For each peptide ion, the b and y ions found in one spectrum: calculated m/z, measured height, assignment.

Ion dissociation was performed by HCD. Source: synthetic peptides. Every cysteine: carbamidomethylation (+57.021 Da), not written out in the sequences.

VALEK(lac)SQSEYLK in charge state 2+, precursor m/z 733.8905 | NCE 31
m/z 147.113 intensidad 606 "y1"
m/z 171.113 intensidad 1000 "b2"
m/z 260.197 intensidad 191 "y2"
m/z 284.197 intensidad 214 "b3"
m/z 384.200 intensidad 16 "y6^2"
m/z 413.239 intensidad 82 "b4"
m/z 423.260 intensidad 213 "y3"
m/z 527.774 intensidad 209 "y8^2"
m/z 552.303 intensidad 182 "y4"
m/z 592.296 intensidad 107 "y9^2"
m/z 613.356 intensidad 33 "b5"
m/z 639.335 intensidad 219 "y5"
m/z 648.838 intensidad 39 "y10^2"
m/z 684.356 intensidad 24 "y11^2"
m/z 700.388 intensidad 7 "b6"
m/z 767.393 intensidad 105 "y6"
m/z 828.446 intensidad 8 "b7"
m/z 854.425 intensidad 687 "y7"
m/z 1054.542 intensidad 394 "y8"
m/z 1183.584 intensidad 468 "y9"
m/z 1296.668 intensidad 113 "y10"
m/z 1367.705 intensidad 20 "y11"

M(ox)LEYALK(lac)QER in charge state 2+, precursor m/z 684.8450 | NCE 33
m/z 175.119 intensidad 1000 "y1"
m/z 261.127 intensidad 189 "b2"
m/z 304.162 intensidad 36 "y2"
m/z 390.169 intensidad 135 "b3"
m/z 432.220 intensidad 49 "y3"
m/z 632.336 intensidad 135 "y4"
m/z 737.354 intensidad 119 "b6"
m/z 745.420 intensidad 114 "y5"
m/z 816.457 intensidad 201 "y6"
m/z 979.521 intensidad 335 "y7"
m/z 1108.563 intensidad 285 "y8"
m/z 1221.647 intensidad 61 "y9"

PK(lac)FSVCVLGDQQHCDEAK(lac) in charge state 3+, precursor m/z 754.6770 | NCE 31
m/z 110.071 intensidad 469 "y1^2"
m/z 290.171 intensidad 70 "y2"
m/z 298.176 intensidad 1000 "b2"
m/z 445.245 intensidad 631 "b3"
m/z 530.778 intensidad 187 "b9^2"
m/z 532.277 intensidad 208 "b4"
m/z 534.241 intensidad 176 "y4"
m/z 630.251 intensidad 65 "y10^2"
m/z 631.345 intensidad 187 "b5"
m/z 652.321 intensidad 60 "b11^2"
m/z 791.376 intensidad 46 "b6"
m/z 1259.496 intensidad 54 "y10"

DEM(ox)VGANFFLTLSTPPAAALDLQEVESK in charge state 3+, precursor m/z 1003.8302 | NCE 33
m/z 147.113 intensidad 175 "y1"
m/z 234.145 intensidad 154 "y2"
m/z 245.077 intensidad 63 "b2"
m/z 363.187 intensidad 60 "y3"
m/z 392.112 intensidad 410 "b3"
m/z 462.256 intensidad 55 "y4"
m/z 591.298 intensidad 48 "y5"
m/z 685.862 intensidad 118 "y13^2"
m/z 719.357 intensidad 64 "y6"
m/z 734.388 intensidad 1000 "y14^2"
m/z 832.441 intensidad 136 "y7"
m/z 880.351 intensidad 174 "b8"
m/z 947.468 intensidad 236 "y8"
m/z 1027.419 intensidad 97 "b9"
m/z 1060.552 intensidad 148 "y9"
m/z 1131.589 intensidad 201 "y10"
m/z 1202.626 intensidad 69 "y11"
m/z 1370.716 intensidad 213 "y13"
m/z 1467.769 intensidad 687 "y14"
m/z 1655.849 intensidad 64 "y16"

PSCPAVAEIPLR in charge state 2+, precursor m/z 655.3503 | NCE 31
m/z 175.119 intensidad 232 "y1"
m/z 185.092 intensidad 146 "b2"
m/z 288.203 intensidad 22 "y2"
m/z 345.123 intensidad 255 "b3"
m/z 349.713 intensidad 2 "y6^2"
m/z 385.256 intensidad 164 "y3"
m/z 399.248 intensidad 15 "y7^2"
m/z 442.175 intensidad 40 "b4"
m/z 483.293 intensidad 141 "y9^2"
m/z 498.340 intensidad 177 "y4"
m/z 513.213 intensidad 88 "b5"
m/z 563.308 intensidad 72 "y10^2"
m/z 606.824 intensidad 57 "y11^2"
m/z 612.281 intensidad 60 "b6"
m/z 627.382 intensidad 90 "y5"
m/z 683.318 intensidad 5 "b7"
m/z 698.420 intensidad 358 "y6"
m/z 797.488 intensidad 197 "y7"
m/z 812.361 intensidad 6 "b8"
m/z 868.525 intensidad 150 "y8"
m/z 925.445 intensidad 7 "b9"
m/z 965.578 intensidad 1000 "y9"
m/z 1022.498 intensidad 8 "b10"
m/z 1125.609 intensidad 108 "y10"
m/z 1212.641 intensidad 133 "y11"

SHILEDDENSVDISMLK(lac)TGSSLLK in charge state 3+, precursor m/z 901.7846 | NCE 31
m/z 147.113 intensidad 1000 "y1"
m/z 187.144 intensidad 280 "y3^2"
m/z 225.098 intensidad 427 "b2"
m/z 260.197 intensidad 93 "y2"
m/z 274.176 intensidad 175 "y5^2"
m/z 338.182 intensidad 235 "b3"
m/z 460.313 intensidad 100 "y4"
m/z 470.206 intensidad 34 "b8^2"
m/z 527.228 intensidad 124 "b9^2"
m/z 547.345 intensidad 62 "y5"
m/z 580.309 intensidad 260 "b5"
m/z 604.366 intensidad 886 "y6"
m/z 705.414 intensidad 694 "y7"
m/z 734.334 intensidad 750 "b13^2"
m/z 810.363 intensidad 533 "b7"
m/z 843.370 intensidad 64 "b15^2"
m/z 905.530 intensidad 237 "y8"
m/z 939.405 intensidad 184 "b8"
m/z 1005.009 intensidad 160 "y18^2"
m/z 1018.614 intensidad 58 "y9"
m/z 1053.448 intensidad 217 "b9"
m/z 1140.480 intensidad 69 "b10"
m/z 1149.655 intensidad 265 "y10"
m/z 1222.578 intensidad 150 "b22^2"
m/z 1236.687 intensidad 40 "y11"
m/z 1239.549 intensidad 193 "b11"
m/z 1279.120 intensidad 53 "b23^2"
m/z 1354.576 intensidad 503 "b12"
m/z 1464.798 intensidad 61 "y13"
m/z 1685.732 intensidad 169 "b15"

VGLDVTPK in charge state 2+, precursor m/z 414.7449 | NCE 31
m/z 147.113 intensidad 125 "y1"
m/z 157.097 intensidad 267 "b2"
m/z 244.166 intensidad 615 "y2"
m/z 270.181 intensidad 27 "b3"
m/z 336.700 intensidad 32 "y6^2"
m/z 345.213 intensidad 140 "y3"
m/z 385.208 intensidad 80 "b4"
m/z 444.282 intensidad 178 "y4"
m/z 484.277 intensidad 4 "b5"
m/z 559.309 intensidad 351 "y5"
m/z 672.393 intensidad 278 "y6"
m/z 729.414 intensidad 1000 "y7"

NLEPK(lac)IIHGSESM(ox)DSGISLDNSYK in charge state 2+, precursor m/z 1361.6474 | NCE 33
m/z 147.113 intensidad 168 "y1"
m/z 228.134 intensidad 673 "b2"
m/z 310.176 intensidad 239 "y2"
m/z 357.177 intensidad 420 "b3"
m/z 397.208 intensidad 443 "y3"
m/z 511.251 intensidad 694 "y4"
m/z 626.278 intensidad 872 "y5"
m/z 739.362 intensidad 261 "y6"
m/z 767.430 intensidad 212 "b6"
m/z 826.394 intensidad 1000 "y7"
m/z 1017.573 intensidad 402 "b8"
m/z 1083.532 intensidad 706 "y10"
m/z 1183.563 intensidad 265 "y21^2"
m/z 1290.669 intensidad 179 "b11"
m/z 1705.722 intensidad 329 "y16"
m/z 1842.781 intensidad 221 "y17"

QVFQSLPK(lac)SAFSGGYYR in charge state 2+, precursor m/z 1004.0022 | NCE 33
m/z 175.119 intensidad 49 "y1"
m/z 228.134 intensidad 113 "b2"
m/z 338.182 intensidad 20 "y2"
m/z 375.203 intensidad 97 "b3"
m/z 501.246 intensidad 7 "y3"
m/z 503.261 intensidad 17 "b4"
m/z 544.293 intensidad 6 "b9^2"
m/z 558.267 intensidad 10 "y4"
m/z 590.293 intensidad 12 "b5"
m/z 615.289 intensidad 34 "y5"
m/z 652.817 intensidad 56 "y11^2"
m/z 702.321 intensidad 56 "y6"
m/z 709.359 intensidad 5 "y12^2"
m/z 849.389 intensidad 60 "y7"
m/z 920.426 intensidad 60 "y8"
m/z 1007.458 intensidad 145 "y9"
m/z 1207.574 intensidad 38 "y10"
m/z 1304.627 intensidad 1000 "y11"
m/z 1417.711 intensidad 112 "y12"
m/z 1504.743 intensidad 181 "y13"
m/z 1506.759 intensidad 29 "b14"
m/z 1632.802 intensidad 54 "y14"
m/z 1779.870 intensidad 59 "y15"

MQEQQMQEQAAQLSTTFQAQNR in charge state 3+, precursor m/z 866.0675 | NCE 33
m/z 175.119 intensidad 169 "y1"
m/z 260.106 intensidad 344 "b2"
m/z 289.162 intensidad 70 "y2"
m/z 389.149 intensidad 183 "b3"
m/z 417.220 intensidad 133 "y3"
m/z 488.258 intensidad 257 "y4"
m/z 517.208 intensidad 342 "b4"
m/z 616.316 intensidad 261 "y5"
m/z 645.266 intensidad 295 "b5"
m/z 763.385 intensidad 435 "y6"
m/z 776.307 intensidad 206 "b6"
m/z 864.432 intensidad 352 "y7"
m/z 904.365 intensidad 154 "b7"
m/z 965.480 intensidad 429 "y8"
m/z 1033.408 intensidad 87 "b8"
m/z 1052.512 intensidad 1000 "y9"
m/z 1161.466 intensidad 59 "b9"
m/z 1165.596 intensidad 427 "y10"
m/z 1169.048 intensidad 30 "y20^2"
m/z 1232.503 intensidad 69 "b10"
m/z 1293.655 intensidad 171 "y11"
m/z 1303.541 intensidad 53 "b11"
m/z 1364.692 intensidad 102 "y12"
m/z 1435.729 intensidad 47 "y13"

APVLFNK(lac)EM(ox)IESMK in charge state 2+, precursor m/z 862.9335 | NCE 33
m/z 147.113 intensidad 371 "y1"
m/z 169.097 intensidad 993 "b2"
m/z 268.166 intensidad 1000 "b3"
m/z 278.153 intensidad 129 "y2"
m/z 365.185 intensidad 126 "y3"
m/z 381.250 intensidad 457 "b4"
m/z 494.228 intensidad 105 "y4"
m/z 528.318 intensidad 107 "b5"
m/z 754.347 intensidad 220 "y6"
m/z 827.415 intensidad 92 "y13^2"
m/z 883.390 intensidad 242 "y7"
m/z 1083.506 intensidad 235 "y8"
m/z 1197.549 intensidad 354 "y9"
m/z 1344.617 intensidad 457 "y10"
m/z 1360.682 intensidad 92 "b11"
m/z 1457.701 intensidad 403 "y11"
m/z 1556.770 intensidad 124 "y12"

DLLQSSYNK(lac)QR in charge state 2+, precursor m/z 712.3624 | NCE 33
m/z 175.119 intensidad 110 "y1"
m/z 229.118 intensidad 517 "b2"
m/z 303.178 intensidad 81 "y2"
m/z 342.202 intensidad 130 "b3"
m/z 470.261 intensidad 24 "b4"
m/z 503.294 intensidad 74 "y3"
m/z 557.293 intensidad 13 "b5"
m/z 598.307 intensidad 8 "y9^2"
m/z 617.337 intensidad 170 "y4"
m/z 780.400 intensidad 174 "y5"
m/z 807.388 intensidad 7 "b7"
m/z 867.432 intensidad 363 "y6"
m/z 954.464 intensidad 1000 "y7"
m/z 1082.522 intensidad 541 "y8"
m/z 1195.607 intensidad 98 "y9"

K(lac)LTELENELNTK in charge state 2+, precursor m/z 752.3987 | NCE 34
m/z 147.113 intensidad 314 "y1"
m/z 248.160 intensidad 154 "y2"
m/z 314.207 intensidad 371 "b2"
m/z 362.203 intensidad 197 "y3"
m/z 415.255 intensidad 287 "b3"
m/z 424.211 intensidad 174 "y7^2"
m/z 475.287 intensidad 206 "y4"
m/z 544.298 intensidad 63 "b4"
m/z 604.330 intensidad 95 "y5"
m/z 657.382 intensidad 40 "b5"
m/z 718.373 intensidad 261 "y6"
m/z 847.416 intensidad 281 "y7"
m/z 960.500 intensidad 284 "y8"
m/z 1089.542 intensidad 247 "y9"
m/z 1190.590 intensidad 1000 "y10"
m/z 1303.674 intensidad 158 "y11"

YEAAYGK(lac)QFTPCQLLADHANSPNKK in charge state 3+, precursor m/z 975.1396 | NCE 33
m/z 147.113 intensidad 189 "y1"
m/z 275.208 intensidad 101 "y2"
m/z 293.113 intensidad 1000 "b2"
m/z 364.150 intensidad 968 "b3"
m/z 435.187 intensidad 239 "b4"
m/z 486.303 intensidad 314 "y4"
m/z 573.336 intensidad 163 "y5"
m/z 687.378 intensidad 170 "y6"
m/z 758.416 intensidad 161 "y7"
m/z 895.474 intensidad 460 "y8"
m/z 970.986 intensidad 125 "y17^2"
m/z 1010.501 intensidad 190 "y9"
m/z 1081.538 intensidad 460 "y10"
m/z 1194.623 intensidad 133 "y11"
m/z 1307.707 intensidad 185 "y12"